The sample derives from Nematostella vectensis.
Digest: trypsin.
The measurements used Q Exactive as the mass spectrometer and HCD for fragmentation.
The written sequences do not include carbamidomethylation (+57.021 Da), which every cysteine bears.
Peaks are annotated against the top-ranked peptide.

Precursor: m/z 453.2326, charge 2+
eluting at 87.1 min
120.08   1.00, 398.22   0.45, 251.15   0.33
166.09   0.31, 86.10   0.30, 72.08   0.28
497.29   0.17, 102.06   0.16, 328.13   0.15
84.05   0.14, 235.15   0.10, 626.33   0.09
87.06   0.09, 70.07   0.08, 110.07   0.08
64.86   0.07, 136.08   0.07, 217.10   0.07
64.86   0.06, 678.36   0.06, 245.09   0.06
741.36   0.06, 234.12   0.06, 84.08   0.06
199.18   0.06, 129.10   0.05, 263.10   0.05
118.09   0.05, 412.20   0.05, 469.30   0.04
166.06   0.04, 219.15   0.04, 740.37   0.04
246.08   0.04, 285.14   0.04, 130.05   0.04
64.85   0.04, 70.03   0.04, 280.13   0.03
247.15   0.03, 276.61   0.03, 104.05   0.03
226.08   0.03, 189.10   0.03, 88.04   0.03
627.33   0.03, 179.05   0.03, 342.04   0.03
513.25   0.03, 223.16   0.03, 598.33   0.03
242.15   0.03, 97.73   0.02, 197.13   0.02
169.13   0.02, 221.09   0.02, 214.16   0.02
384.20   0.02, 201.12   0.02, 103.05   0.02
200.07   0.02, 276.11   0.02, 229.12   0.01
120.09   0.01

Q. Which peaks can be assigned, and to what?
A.
166.09,y_1
280.13,y_2
251.15,b_2
398.22,b_3
497.29,b_4
626.33,b_5
740.37,b_6
263.10,y_2-17
223.16,a_2
469.30,a_4
598.33,a_5
201.12,int. VE-28
219.15,int. FV-28
229.12,int. VE
247.15,int. FV
285.14,int. HF
384.20,int. HFV
513.25,int. HFVE
72.08,imm. V
84.05,imm. E-18
86.10,imm. L/I
87.06,imm. N
102.06,imm. E
110.07,imm. H
120.08,imm. F

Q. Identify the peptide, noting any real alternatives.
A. LHFVENF 90%

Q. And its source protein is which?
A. ADP/ATP translocase (NEMVEDRAFT_v1g239511, A7RN38), residues 7 to 13; it is shared, with other genes numbering 1.

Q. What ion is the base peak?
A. At m/z 120.08: imm. F, corresponding to the immonium ion of phenylalanine.